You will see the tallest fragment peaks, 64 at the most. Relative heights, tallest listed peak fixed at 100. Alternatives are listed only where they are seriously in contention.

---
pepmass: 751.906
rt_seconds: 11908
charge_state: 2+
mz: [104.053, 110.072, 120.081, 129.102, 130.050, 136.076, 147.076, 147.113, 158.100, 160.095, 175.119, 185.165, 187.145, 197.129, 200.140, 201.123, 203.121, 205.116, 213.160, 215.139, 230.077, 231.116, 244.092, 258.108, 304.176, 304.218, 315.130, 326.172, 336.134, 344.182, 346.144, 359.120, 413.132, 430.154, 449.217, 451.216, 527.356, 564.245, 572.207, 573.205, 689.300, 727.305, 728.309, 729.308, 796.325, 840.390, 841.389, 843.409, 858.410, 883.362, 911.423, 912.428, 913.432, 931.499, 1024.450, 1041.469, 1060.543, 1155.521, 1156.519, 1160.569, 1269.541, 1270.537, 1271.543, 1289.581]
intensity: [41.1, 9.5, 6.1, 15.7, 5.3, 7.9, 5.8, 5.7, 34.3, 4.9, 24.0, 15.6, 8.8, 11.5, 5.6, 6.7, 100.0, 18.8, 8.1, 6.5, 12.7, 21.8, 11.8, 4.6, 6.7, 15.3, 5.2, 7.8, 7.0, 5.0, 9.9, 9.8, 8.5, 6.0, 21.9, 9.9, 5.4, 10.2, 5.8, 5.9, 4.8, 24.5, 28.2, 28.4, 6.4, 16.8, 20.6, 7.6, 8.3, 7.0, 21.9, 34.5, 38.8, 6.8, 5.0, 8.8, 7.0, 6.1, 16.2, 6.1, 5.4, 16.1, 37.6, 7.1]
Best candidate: LTEVEAQTIEELK
Chance of being right: 70%
Fragment assignments:
147.11: y1
931.50: y8
1060.54: y9
215.14: b2
344.18: b3
129.10: y1-H2O
197.13: b2-H2O
326.17: b3-H2O
187.15: a2

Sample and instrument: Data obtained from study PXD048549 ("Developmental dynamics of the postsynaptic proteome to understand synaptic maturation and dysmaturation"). The study's record names Callithrix jacchus and Mus musculus. Recorded for this sample: health: normal; time: adult; extract: postsynaptic density fraction. The protein sample was treated with trypsin for digestion. The mass spectrometer used was Q Exactive HF-X, with HCD as the fragmentation method.